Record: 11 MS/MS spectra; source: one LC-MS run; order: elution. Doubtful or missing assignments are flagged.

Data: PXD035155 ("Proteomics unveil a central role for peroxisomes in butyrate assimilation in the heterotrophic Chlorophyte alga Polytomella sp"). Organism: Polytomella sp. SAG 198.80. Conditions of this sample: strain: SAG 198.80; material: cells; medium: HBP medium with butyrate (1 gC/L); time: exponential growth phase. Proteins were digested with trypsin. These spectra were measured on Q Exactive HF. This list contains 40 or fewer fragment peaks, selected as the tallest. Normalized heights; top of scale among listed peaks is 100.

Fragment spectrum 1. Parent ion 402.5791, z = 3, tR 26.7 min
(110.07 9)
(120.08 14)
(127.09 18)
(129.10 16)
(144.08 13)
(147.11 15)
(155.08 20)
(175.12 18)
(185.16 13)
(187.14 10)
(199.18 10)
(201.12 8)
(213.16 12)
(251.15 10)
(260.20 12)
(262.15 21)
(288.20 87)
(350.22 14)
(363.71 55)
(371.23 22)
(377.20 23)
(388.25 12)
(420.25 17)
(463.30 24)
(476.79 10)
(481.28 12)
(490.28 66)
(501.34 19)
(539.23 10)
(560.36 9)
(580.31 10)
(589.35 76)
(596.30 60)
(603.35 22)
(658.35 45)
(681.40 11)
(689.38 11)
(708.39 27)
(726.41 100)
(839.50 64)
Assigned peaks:
147.11,y1
377.20,y3
490.28,y4
589.35,y5
726.41,y6
363.71,y6(2+)
839.50,y7
420.25,y7(2+)
476.79,y8(2+)
155.08,b2
129.10,y1-H2O
127.09,a2
185.16,internal VL-CO
213.16,internal VL
251.15,internal IH
350.22,internal IHV
110.07,imm. H
Match: GPVLIHVLTEK
P(correct): 99%

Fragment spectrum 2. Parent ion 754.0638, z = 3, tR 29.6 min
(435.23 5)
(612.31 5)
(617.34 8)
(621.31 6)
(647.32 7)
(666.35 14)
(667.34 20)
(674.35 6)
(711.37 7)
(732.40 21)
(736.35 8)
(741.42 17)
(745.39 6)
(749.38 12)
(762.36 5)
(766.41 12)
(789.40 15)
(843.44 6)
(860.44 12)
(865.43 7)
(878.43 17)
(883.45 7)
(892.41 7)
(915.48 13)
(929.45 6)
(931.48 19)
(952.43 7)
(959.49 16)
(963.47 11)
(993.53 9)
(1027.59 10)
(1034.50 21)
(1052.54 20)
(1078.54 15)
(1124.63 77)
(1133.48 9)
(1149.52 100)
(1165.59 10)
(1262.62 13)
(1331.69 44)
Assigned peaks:
789.40,y7
860.44,y8
931.48,y9
1078.54,y10
1331.69,y13
666.35,y13(2+)
Match: TVPGSTVTSVPGVFAAGDVQDKK
P(correct): 90%

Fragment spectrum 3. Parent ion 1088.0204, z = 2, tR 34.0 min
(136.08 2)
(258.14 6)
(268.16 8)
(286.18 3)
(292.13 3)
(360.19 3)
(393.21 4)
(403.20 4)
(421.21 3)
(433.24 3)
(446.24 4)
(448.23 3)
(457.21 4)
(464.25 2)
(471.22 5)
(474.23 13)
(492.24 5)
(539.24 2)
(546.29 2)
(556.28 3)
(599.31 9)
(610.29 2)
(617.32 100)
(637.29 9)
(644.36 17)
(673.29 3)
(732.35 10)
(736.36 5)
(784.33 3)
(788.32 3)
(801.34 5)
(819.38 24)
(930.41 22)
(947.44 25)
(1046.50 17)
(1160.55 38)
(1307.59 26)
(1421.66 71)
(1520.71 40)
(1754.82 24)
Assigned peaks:
433.24,y4
617.32,y6
732.35,y7
819.38,y8
947.44,y9
1046.50,y10
1160.55,y11
1421.66,y13
1754.82,y16
258.14,b3
421.21,b4
492.24,b5
599.31,y6-H2O
930.41,y9-NH3
403.20,b4-H2O
474.23,b5-H2O
637.29,b6-H2O
736.36,b7-H2O
393.21,a4
464.25,a5
292.13,internal GYA
471.22,internal PSSAQ
136.08,imm. Y
Match: SLGYAYVNFNVQSDPSSAQK
P(correct): 99%

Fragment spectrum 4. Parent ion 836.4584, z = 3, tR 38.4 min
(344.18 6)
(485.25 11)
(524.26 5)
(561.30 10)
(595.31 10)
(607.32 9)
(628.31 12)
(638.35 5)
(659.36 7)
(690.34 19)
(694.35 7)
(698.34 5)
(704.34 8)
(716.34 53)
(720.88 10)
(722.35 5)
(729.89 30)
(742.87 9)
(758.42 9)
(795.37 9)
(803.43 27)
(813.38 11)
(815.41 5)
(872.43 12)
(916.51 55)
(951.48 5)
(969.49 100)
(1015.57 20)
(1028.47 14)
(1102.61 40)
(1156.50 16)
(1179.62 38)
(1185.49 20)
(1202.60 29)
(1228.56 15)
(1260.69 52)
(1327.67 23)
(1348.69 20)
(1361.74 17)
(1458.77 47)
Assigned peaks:
716.34,y6
815.41,y7
872.43,y8
969.49,y9
485.25,y9(2+)
1179.62,y11
698.34,y6-H2O
951.48,y9-H2O
1361.74,y13-H2O
Match: TKNILLATGSEVTPLPGVPVDEEK
P(correct): 60%
Alternatives: none of these (prob. 40%)
Another precursor seems to contribute: LVPTGTSVLIEGELSR/2 at m/z 835.97, with y5 561.30, y6 690.34, y7 803.43, y8 916.51, y9 1015.57, y10 1102.61, y14 1458.77

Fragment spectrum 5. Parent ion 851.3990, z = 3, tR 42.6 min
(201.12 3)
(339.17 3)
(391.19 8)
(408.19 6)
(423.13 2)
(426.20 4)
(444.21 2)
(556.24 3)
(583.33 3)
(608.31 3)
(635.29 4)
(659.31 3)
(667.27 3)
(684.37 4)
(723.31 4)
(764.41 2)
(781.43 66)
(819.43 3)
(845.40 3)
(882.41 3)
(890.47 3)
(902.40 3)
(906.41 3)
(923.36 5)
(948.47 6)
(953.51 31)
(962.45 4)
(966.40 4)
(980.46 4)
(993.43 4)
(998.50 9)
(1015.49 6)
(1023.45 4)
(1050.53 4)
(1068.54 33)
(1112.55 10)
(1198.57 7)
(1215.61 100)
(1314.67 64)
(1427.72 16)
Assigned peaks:
583.33,y5
684.37,y6
781.43,y7
953.51,y9
1068.54,y10
1215.61,y11
608.31,y11(2+)
1314.67,y12
444.21,b4
764.41,y7-NH3
1050.53,y10-H2O
1198.57,y11-NH3
980.46,y17-H2O(2+)
339.17,b3-H2O
426.20,b4-H2O
201.12,a2
845.40,p-H2O(3+)
423.13,internal FDC[+57.0215]
Match: EVQSMQFDC[+57.0215]IVFDTAPTGHTLR
P(correct): 90%

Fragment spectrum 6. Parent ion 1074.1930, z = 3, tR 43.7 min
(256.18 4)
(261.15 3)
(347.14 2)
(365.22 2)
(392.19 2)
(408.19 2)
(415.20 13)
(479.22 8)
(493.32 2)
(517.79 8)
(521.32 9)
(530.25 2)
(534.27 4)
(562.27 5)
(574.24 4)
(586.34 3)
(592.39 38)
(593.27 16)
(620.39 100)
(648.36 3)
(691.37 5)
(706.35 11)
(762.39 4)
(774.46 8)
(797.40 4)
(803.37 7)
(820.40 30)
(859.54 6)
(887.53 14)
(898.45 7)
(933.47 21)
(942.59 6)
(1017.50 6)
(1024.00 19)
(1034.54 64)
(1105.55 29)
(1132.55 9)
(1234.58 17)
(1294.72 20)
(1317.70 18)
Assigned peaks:
261.15,y2
392.19,y3
479.22,y4
593.27,y5
706.35,y6
820.40,y7
933.47,y8
1105.55,y10
1234.58,y11
256.18,b2
521.32,b5
620.39,b6
774.46,b8
887.53,b9
517.79,b10(2+)
1294.72,b12
691.37,b13(2+)
803.37,y7-NH3
1017.50,y9-NH3
493.32,a5
592.39,a6
859.54,a9
365.22,internal VPPA
408.19,internal IM[+15.9949]F
415.20,internal PGIM[+15.9949]
562.27,internal PGIM[+15.9949]F
Match: RVPPAVPGIM[+15.9949]FLSGGQSEM[+15.9949]EATLNLNSMNK
P(correct): 99%

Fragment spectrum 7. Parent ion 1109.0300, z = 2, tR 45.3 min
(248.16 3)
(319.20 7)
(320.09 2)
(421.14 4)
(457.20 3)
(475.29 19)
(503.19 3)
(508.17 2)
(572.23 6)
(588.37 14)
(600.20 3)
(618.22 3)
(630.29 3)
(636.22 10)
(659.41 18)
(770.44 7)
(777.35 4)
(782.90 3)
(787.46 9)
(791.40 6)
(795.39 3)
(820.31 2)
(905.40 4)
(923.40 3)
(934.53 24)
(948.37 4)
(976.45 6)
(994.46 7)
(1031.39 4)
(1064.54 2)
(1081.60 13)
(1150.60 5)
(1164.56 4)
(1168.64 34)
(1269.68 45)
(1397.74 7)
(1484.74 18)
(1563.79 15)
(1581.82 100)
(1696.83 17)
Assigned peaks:
248.16,y2
319.20,y3
475.29,y5
588.37,y6
659.41,y7
787.46,y8
934.53,y9
1081.60,y10
1168.64,y11
1269.68,y12
1397.74,y13
1581.82,y15
636.22,b7
820.31,b9
948.37,b10
770.44,y8-NH3
782.90,y15-NH3(2+)
457.20,b6-CH4SO
503.19,b6-H2O
572.23,b7-CH4SO
618.22,b7-H2O
320.09,internal GM[+15.9949]D
421.14,internal TGM[+15.9949]D
Match: AGSTGM[+15.9949]DPSQTSFFQALGVATK
P(correct): 99%

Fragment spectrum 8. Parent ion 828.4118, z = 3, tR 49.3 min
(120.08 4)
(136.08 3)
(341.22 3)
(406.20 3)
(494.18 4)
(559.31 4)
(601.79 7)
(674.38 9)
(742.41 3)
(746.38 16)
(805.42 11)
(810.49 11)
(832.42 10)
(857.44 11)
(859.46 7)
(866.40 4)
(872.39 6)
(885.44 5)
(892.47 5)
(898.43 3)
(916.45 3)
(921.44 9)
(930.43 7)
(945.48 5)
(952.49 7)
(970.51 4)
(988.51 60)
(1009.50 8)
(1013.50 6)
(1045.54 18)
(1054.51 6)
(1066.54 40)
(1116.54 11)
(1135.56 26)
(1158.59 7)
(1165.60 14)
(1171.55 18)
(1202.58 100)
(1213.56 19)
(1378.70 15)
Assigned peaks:
674.38,y7
805.42,y8
952.49,y9
1009.50,y10
1066.54,y11
1165.60,y12
857.44,b8
1171.55,b12
120.08,imm. F
Match: EKLVDTNGAGDAFVGGFMSQLAAGK
P(correct): 90%

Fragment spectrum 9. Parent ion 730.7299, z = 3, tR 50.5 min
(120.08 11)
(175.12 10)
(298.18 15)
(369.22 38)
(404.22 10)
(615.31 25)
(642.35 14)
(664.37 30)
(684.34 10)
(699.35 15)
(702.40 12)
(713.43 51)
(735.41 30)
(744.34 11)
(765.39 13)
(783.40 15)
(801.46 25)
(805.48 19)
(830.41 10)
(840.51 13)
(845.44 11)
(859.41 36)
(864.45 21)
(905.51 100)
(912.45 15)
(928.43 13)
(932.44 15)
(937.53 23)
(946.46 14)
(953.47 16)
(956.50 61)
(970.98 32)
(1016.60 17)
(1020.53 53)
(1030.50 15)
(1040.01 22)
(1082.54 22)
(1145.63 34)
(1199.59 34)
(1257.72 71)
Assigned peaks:
175.12,y1
404.22,y4
664.37,y6
735.41,y7
905.51,y9
298.18,b3-H2O
120.08,imm. F
Match: TTLIEPTSGNTGIGLAFIAASR
P(correct): 60%
Alternatives: none of these (prob. 40%)

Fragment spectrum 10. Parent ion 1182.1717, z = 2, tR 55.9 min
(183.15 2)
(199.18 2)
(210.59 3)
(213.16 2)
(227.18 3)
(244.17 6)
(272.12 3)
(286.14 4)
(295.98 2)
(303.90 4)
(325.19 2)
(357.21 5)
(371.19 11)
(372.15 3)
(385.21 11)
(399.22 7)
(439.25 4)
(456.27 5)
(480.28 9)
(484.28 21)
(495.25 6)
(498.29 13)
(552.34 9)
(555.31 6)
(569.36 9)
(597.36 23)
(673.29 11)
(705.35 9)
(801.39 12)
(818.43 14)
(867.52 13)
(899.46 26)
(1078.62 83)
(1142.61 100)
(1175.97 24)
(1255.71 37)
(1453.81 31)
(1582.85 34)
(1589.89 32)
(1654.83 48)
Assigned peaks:
244.17,y2
818.43,y7
1142.61,y10
1255.71,y11
1582.85,y15
227.18,b2
399.22,b4
498.29,b5
597.36,b6
867.52,y8-CH4SO
1078.62,y10-CH4SO
1589.89,y16-CH4SO
480.28,b5-H2O
199.18,a2
569.36,a6
272.12,internal GDV
286.14,internal LGD
325.19,internal LPN
371.19,internal GDVV
385.21,internal LGDV
673.29,internal PNINSM[+15.9949]
Match: LLGDVVIANGGVLPNINSM[+15.9949]LLPK
P(correct): 90%

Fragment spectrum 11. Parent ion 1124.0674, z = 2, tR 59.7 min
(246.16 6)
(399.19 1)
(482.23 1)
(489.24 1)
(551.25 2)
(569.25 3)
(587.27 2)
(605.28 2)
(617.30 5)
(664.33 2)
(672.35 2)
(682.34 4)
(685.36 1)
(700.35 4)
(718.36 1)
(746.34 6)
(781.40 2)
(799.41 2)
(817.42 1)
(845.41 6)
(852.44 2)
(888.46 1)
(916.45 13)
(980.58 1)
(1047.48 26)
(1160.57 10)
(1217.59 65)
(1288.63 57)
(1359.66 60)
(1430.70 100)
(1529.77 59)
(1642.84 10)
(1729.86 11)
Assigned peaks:
246.16,y2
489.24,y5
617.30,y6
746.34,y7
845.41,y8
916.45,y9
1047.48,y10
1160.57,y11
1217.59,y12
1288.63,y13
1359.66,y14
1430.70,y15
1529.77,y16
1642.84,y17
605.28,b6
718.36,b7
817.42,b8
888.46,b9
587.27,b6-H2O
700.35,b7-H2O
799.41,b8-H2O
Match: STLTDSLVAAAGIMAVEQAGDAR
P(correct): 99%